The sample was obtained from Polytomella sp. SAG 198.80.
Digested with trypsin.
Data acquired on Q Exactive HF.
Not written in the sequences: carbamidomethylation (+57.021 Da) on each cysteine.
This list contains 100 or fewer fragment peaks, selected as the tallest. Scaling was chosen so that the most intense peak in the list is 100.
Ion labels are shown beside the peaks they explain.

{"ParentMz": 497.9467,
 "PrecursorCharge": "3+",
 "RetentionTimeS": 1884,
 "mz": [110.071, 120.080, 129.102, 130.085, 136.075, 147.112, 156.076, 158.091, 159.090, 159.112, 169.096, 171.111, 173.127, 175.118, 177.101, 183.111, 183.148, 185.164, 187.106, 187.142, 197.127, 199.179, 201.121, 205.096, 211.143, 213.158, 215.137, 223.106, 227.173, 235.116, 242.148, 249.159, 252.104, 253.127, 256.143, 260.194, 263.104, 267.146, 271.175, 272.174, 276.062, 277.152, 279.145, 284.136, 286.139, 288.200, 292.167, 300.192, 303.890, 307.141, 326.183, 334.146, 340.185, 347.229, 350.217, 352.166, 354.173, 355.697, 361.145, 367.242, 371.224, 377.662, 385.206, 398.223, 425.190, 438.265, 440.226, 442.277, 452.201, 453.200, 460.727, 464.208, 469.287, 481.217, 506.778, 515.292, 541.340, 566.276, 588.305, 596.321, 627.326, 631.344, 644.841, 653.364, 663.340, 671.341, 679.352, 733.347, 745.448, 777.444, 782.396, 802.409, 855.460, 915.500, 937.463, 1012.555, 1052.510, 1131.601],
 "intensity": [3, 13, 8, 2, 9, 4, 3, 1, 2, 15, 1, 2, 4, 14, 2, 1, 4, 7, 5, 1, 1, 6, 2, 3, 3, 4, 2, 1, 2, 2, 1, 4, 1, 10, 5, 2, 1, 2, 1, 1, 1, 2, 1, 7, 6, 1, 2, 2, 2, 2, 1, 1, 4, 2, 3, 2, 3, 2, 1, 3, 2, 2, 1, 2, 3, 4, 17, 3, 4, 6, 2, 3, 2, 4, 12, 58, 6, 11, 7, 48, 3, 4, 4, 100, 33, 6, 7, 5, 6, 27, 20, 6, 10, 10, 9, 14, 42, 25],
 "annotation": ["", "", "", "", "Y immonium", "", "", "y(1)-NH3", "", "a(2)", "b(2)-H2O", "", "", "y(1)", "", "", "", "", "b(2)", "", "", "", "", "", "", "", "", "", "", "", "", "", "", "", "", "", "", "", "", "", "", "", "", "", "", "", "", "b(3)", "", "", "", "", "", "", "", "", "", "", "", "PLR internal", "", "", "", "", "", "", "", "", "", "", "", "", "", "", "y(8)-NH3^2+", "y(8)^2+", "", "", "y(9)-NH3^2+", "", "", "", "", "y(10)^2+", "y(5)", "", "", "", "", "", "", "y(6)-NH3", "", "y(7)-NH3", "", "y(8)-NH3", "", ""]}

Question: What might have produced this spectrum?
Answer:
1. SVLYPLRPIYDR - 98%

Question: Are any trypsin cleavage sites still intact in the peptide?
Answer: Count: 0.

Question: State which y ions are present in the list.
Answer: y1, y5, y8 and y10.

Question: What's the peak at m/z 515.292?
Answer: The signal at m/z 515.292 corresponds to y(8)^2+, namely the last 8 residues (PLRPIYDR), charge 2+.